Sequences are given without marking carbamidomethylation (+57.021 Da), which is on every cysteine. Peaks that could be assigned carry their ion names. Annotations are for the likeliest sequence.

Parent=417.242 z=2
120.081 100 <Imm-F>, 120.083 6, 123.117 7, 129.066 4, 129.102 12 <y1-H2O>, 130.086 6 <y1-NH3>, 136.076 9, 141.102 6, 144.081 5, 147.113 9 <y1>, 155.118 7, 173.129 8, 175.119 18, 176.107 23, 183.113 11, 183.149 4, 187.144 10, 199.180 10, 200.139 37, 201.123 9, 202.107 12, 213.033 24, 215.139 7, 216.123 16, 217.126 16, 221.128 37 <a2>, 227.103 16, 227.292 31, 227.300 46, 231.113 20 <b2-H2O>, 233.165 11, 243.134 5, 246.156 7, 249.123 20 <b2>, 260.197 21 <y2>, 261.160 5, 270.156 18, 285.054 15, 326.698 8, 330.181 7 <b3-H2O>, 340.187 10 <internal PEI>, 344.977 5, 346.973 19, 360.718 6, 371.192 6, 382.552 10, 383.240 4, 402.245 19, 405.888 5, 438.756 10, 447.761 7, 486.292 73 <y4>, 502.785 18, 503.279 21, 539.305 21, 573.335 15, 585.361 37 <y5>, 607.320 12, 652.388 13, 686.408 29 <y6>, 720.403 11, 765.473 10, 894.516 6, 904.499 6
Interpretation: FTVPEIK (confidence 98%)
Calculated mass: 832.4695 Da
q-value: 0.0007
Observed mass: 832.469 Da
Specificity: one end was not made by the enzyme
Stretches of unproven order: P4-E5

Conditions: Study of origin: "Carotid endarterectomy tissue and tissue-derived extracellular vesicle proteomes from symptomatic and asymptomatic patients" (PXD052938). The sample was taken from Homo sapiens. Enzyme used for proteolysis: trypsin. Instrument: Orbitrap Exploris 480, HCD.